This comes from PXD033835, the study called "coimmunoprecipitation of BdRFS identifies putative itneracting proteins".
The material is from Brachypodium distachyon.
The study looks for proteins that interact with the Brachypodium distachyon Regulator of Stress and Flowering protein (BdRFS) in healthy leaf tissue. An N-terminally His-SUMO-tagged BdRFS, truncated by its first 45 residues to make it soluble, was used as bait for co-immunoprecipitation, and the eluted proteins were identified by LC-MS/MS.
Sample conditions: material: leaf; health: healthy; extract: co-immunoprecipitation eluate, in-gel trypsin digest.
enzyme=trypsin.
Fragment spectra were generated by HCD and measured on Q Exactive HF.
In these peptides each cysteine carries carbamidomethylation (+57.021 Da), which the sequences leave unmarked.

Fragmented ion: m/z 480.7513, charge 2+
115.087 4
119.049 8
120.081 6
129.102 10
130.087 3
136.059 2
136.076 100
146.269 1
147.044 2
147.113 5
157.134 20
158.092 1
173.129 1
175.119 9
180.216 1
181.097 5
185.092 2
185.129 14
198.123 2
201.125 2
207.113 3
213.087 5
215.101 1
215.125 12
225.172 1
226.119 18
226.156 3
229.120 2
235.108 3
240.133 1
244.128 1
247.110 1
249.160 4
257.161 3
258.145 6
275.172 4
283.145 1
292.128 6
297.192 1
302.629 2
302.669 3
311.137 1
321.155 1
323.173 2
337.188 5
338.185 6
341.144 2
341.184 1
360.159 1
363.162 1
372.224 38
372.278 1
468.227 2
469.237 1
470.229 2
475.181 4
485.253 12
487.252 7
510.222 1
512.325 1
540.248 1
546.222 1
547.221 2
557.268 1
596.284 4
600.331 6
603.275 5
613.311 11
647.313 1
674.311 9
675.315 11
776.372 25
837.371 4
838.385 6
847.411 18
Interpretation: IAYQFYR (99%)
Mods: none | Matched intensity: 51% | Cleavages seen: 6 of 6 | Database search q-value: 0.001 | Protein match: Photosystem I reaction center subunit II, chloroplastic (LOC100826210, I1GLW6) | Position in protein: 144-150 | Species: Brachypodium distachyon | Observed mass: 959.488 Da
Marked peaks: 120.081 [immonium F]; 136.076 [immonium Y]; 157.134 [a2]; 158.092 [y1-NH3]; 175.119 [y1]; 185.129 [b2]; 207.113 [internal-AY-CO]; 235.108 [internal-AY]; 283.145 [internal-FY-CO]; 292.128 [internal-YQ]; 311.137 [internal-FY]; 321.155 [y2-NH3]; 338.185 [y2]; 468.227 [y3-NH3]; 485.253 [y3]; 596.284 [y4-NH3]; 613.311 [y4]; 776.372 [y5]; 847.411 [y6]